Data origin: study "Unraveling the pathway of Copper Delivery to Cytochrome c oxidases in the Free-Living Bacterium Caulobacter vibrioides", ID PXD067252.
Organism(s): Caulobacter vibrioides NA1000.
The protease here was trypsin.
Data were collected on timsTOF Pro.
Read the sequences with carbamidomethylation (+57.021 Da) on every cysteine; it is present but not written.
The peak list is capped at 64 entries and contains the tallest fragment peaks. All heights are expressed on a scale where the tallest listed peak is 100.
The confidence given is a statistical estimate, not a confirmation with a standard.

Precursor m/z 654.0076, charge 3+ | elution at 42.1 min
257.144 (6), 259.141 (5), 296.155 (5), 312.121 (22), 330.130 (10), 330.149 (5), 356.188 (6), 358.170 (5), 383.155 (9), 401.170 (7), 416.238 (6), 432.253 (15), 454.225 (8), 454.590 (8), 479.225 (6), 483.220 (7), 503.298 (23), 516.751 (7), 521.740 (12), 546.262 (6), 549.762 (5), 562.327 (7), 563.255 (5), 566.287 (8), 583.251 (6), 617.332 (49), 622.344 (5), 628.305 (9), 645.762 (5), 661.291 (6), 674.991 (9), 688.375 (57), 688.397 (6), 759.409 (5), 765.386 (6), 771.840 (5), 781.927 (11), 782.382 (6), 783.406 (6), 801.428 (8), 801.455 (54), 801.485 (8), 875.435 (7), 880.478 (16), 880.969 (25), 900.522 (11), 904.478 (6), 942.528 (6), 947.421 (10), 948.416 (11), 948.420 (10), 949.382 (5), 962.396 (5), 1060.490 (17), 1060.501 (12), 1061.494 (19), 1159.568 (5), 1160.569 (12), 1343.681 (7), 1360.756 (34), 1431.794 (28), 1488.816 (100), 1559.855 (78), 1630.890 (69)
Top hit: AEEAAGAPLDIVIANAGVTR and a sodium ion in place of a proton (+21.982 Da), position not fixed by the fragments [high]
Protein match: 3-oxoacyl-[acyl-carrier-protein] reductase (CCNA_01747, A0A0H3C8Q3); Protein positions: 74-93; Organism: Caulobacter vibrioides
Peak labels:
257.144 6 none
259.141 5 y2-NH3
296.155 5 none
312.121 22 b3-H2O
330.130 10 b3
330.149 5 none
356.188 6 none
358.170 5 none
383.155 9 b4-H2O
401.170 7 b4
416.238 6 none
432.253 15 y4
454.225 8 none
454.590 8 none
479.225 6 none
483.220 7 none
503.298 23 y5
516.751 7 none
521.740 12 none
546.262 6 none
549.762 5 none
562.327 7 none
563.255 5 none
566.287 8 none
583.251 6 none
617.332 49 y6
622.344 5 none
628.305 9 none
645.762 5 none
661.291 6 none
674.991 9 none
688.375 57 y7
688.397 6 none
759.409 5 none
765.386 6 none
771.840 5 none
781.927 11 none
782.382 6 none
783.406 6 none
801.428 8 none
801.455 54 y8
801.485 8 none
875.435 7 none
880.478 16 y18++
880.969 25 none
900.522 11 y9
904.478 6 none
942.528 6 none
947.421 10 b10
948.416 11 b10 isotope
948.420 10 b10 isotope
949.382 5 none
962.396 5 none
1060.490 17 b11
1060.501 12 none
1061.494 19 b11 isotope
1159.568 5 b12
1160.569 12 none
1343.681 7 b14
1360.756 34 y13
1431.794 28 y14
1488.816 100 y15
1559.855 78 y16
1630.890 69 y17